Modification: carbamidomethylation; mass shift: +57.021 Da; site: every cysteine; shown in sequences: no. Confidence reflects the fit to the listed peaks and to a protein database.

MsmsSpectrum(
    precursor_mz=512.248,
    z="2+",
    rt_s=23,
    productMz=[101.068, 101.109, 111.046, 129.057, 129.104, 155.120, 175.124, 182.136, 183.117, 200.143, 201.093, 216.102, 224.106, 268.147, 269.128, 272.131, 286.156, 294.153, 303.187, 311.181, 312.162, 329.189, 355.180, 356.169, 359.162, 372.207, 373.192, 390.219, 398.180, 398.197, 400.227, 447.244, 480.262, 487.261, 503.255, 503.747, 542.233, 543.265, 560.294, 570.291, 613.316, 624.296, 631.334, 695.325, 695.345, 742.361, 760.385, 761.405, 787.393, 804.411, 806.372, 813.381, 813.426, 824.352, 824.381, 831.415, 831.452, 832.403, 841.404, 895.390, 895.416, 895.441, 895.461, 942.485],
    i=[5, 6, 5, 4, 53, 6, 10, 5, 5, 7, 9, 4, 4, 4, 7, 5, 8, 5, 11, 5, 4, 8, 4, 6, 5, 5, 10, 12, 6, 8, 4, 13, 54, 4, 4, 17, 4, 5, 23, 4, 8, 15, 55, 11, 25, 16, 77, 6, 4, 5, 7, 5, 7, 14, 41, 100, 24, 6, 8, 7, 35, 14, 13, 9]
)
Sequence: KAEASM[Oxidation]SQR (prob. 99%)
Modified residues: oxidation on M6
Molecular formula: C39H70N14O16S
Explained intensity: 49%
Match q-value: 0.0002
Precursor neutral mass: 1022.481 Da
What each peak is:
y1: 175.124
y2: 303.187
y3: 390.219
y4 2+: 269.128
y5: 624.296
y6: 695.325
y7: 824.352
y8: 895.390
b2: 200.143
b3: 329.189
b4: 400.227
b5: 487.261
y2-NH3: 286.156
y3-H2O: 372.207
y3-NH3: 373.192
y5-CH4SO: 560.294
y6-CH4SO: 631.334
y7-H2O: 806.372
y8-CH4SO: 831.415
b2-H2O: 182.136
b2-NH3: 183.117
b3-H2O: 311.181
b3-NH3: 312.162
b6-CH4SO: 570.291
a1: 101.109
p-CH4SO 2+: 480.262
p-H2O 2+: 503.255
p-NH3 2+: 503.747
int AEA: 272.131
int AEAS: 359.162

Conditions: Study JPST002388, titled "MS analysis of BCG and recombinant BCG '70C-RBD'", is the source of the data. Conditions of this sample: organism: Mycobacterium bovis BCG; medium: Sauton medium; extract: SDS-PAGE gel band, in-gel trypsin digest. Enzyme used for proteolysis: trypsin. The spectra were recorded on TripleTOF 5600.